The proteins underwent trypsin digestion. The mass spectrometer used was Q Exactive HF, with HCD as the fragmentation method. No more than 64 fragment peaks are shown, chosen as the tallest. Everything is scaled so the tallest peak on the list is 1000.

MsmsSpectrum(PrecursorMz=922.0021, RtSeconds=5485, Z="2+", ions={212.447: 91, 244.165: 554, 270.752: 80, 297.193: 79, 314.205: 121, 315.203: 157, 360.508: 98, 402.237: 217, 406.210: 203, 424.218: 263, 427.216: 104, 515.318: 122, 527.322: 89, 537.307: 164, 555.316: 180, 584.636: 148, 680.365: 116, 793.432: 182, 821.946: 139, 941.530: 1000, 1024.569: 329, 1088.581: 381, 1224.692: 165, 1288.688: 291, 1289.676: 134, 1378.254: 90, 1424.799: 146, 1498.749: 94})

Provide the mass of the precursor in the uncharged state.
A neutral mass of 1841.990 Da follows from (m/z − 1.00728) × 2.

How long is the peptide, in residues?
The peptide has 17 residues.

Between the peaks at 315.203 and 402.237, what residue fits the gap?
The gap comes to 87.034. The residue that fits is serine (S), residue mass 87.032.

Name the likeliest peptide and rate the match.
LSGPSLK(lac)M(ox)PSLEISAPK [probable]

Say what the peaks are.
y2 244.17
y3 315.20
y4 402.24
y5 515.32
y9 941.53
y10 1088.58
y11 1288.69
y14 2+ 793.43
y15 2+ 821.95
b6 555.32
y3-H2O 297.19
y10-CH4SO 1024.57
y11-CH4SO 1224.69
y13-CH4SO 1424.80
b5-H2O 424.22
b6-H2O 537.31
a6 527.32

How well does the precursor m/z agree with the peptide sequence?
Compared with the calculated m/z (921.9977), the error amounts to +4.8 ppm.

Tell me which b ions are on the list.
b6.